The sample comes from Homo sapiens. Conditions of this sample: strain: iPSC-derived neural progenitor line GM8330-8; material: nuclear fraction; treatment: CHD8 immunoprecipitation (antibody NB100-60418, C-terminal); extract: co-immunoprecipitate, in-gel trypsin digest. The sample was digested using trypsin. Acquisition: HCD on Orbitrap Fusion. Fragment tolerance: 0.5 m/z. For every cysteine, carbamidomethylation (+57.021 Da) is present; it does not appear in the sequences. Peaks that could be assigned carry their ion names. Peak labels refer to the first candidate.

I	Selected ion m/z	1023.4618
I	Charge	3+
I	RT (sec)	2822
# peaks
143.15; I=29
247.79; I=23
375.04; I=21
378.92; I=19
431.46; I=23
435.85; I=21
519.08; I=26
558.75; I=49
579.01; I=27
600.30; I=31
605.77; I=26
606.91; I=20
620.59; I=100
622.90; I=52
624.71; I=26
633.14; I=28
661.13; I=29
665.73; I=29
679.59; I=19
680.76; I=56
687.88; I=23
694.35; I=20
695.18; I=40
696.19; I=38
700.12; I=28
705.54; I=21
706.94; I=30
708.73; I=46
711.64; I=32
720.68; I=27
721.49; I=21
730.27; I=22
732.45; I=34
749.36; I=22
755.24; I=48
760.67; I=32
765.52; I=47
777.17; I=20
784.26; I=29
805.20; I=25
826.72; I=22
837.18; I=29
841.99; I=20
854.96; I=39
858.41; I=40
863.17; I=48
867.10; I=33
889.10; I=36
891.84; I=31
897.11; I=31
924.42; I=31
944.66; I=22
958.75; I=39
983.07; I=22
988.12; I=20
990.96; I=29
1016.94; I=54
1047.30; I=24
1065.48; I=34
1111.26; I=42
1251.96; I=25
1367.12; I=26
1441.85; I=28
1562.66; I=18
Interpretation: none found
Precursor neutral mass: 3067.364 Da